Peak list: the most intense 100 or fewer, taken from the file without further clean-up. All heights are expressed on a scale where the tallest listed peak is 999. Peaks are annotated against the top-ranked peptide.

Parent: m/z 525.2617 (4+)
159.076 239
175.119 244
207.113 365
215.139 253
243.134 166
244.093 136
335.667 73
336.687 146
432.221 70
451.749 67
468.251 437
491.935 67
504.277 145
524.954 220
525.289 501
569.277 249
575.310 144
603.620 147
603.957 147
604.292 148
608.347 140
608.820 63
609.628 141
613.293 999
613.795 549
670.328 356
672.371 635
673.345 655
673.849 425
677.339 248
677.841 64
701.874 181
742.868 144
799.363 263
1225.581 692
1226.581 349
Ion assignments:
* 175.119 = y1 +R
* 432.221 = y3 +QE
* 569.277 = y4 +H
* 670.328 = y5 +T
* 335.667 = y5^2+
* 799.363 = y6 +E
* 1225.581 = y10
* 613.293 = y10^2+
* 677.339 = y11^2+ +K
* 742.868 = y12^2+ +M
* 609.628 = y15^3+ +ENV
* 159.076 = b2 +SA
* 215.139 = int TL
* 243.134 = int IE
* 244.093 = int EN
* 613.795 = y10^2+ M+1
* 677.841 = y11^2+ M+1
* 1226.581 = y10 M+1
Peptide: SAIENVMKPDTLETHQER - 0.99
PTMs: none | Molecular formula: C87H144N26O32S | Share of listed intensity explained: 53% | Cleavages seen: 10 of 17 | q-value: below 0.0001 | Stretches of unproven order: S1-A2, E4-V6, P9-L12, Q16-E17

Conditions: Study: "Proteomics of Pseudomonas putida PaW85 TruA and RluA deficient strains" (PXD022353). Origin (species): Pseudomonas putida KT2440. The sample: strain: PaW85 (KT2440 isogenic); material: whole cells; genotype: truA deletion; medium: M9 glucose + casamino acids; time: mid-log phase. Proteins were cut into peptides with trypsin. Spectrometer: LTQ Orbitrap XL.